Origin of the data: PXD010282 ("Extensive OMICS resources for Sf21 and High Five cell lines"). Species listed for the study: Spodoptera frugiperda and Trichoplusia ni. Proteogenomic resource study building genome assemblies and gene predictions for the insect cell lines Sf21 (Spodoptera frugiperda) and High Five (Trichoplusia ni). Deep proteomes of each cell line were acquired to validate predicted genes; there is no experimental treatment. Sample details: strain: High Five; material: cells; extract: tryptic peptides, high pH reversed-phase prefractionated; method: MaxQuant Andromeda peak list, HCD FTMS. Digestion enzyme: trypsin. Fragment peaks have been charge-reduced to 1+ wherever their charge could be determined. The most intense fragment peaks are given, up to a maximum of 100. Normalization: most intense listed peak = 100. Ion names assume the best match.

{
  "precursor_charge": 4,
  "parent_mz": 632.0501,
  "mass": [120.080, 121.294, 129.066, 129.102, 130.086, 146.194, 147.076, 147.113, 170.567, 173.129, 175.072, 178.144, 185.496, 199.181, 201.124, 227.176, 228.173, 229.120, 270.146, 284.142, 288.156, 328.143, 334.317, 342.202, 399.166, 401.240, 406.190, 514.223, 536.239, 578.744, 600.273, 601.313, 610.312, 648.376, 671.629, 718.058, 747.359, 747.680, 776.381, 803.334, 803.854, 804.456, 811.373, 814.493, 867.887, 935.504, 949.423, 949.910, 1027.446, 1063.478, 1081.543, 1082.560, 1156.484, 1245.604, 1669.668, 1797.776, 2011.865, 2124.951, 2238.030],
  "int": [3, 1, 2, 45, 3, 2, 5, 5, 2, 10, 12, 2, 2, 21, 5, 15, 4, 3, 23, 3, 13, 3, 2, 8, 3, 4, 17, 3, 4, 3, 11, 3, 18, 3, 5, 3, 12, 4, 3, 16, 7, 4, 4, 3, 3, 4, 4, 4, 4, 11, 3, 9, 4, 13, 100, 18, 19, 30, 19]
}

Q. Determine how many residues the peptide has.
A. Its length is 21 residues.

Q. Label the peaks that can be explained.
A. [(147.113, "y1 +K"), (536.239, "y4 +EME"), (811.373, "y6 +M[Oxidation]K"), (406.190, "y6++"), (1027.446, "y8 +TD"), (514.223, "y8++"), (1156.484, "y9 +E"), (578.744, "y9++"), (1669.668, "y13"), (1797.776, "y14 +K"), (2011.865, "y16 +DV"), (2124.951, "y17 +L"), (2238.030, "y18 +L"), (175.072, "b2 +SS"), (288.156, "b3 +I"), (401.240, "b4 +L"), (129.102, "y1-H2O"), (130.086, "y1-NH3"), (270.146, "b3-H2O"), (147.076, "a2"), (173.129, "SI-CO internal"), (199.181, "IL-CO internal"), (201.124, "SI internal"), (227.176, "IL internal"), (228.173, "VK internal"), (229.120, "LD internal"), (284.142, "PW internal"), (342.202, "LLD internal"), (399.166, "PWD internal")]

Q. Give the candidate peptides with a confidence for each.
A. SSILLDVKPWDDETDM[Oxidation]KEMEK
Estimated confidence: strong
Also possible: none close

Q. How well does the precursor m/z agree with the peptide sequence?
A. The m/z calculates to 632.0501, so the error is 0.0 ppm.

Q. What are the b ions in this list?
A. b2, b3 and b4.

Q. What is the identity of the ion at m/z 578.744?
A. Ion: y9++. m/z: 578.744. Corresponds to the last 9 residues (ETDMKEMEK), charge 2+.

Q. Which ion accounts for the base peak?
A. The ion y13 gives the peak at m/z 1669.668; it corresponds to the last 13 residues (PWDDETDMKEMEK), charge 1+.